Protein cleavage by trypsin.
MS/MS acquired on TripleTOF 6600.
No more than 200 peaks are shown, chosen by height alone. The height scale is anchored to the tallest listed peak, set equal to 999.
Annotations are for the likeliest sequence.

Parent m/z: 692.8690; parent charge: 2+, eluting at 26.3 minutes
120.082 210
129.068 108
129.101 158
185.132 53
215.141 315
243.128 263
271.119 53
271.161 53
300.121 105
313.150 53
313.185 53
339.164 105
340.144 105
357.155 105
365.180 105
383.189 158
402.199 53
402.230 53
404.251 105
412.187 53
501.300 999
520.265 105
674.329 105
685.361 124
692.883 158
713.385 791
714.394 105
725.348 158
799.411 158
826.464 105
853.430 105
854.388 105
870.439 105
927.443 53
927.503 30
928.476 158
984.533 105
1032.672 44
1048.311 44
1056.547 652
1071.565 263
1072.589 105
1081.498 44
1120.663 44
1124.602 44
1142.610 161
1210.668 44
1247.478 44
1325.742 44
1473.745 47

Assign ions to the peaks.
y4 404.251
y5 +P 501.300
y7 +PD 713.385
y8 +I 826.464
y9 +T 927.503
y10 +G 984.533
y11 +S 1071.565
y12 +A 1142.610
y1-H2O 129.101
y12-H2O 1124.602
b4-H2O 383.189
a2 215.141
y7 iso1 714.394

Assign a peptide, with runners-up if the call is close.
{"EIASGTIPDPGSLK": 0.99}

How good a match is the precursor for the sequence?
m/z calculated: 692.8696. Resulting error: -0.8 ppm.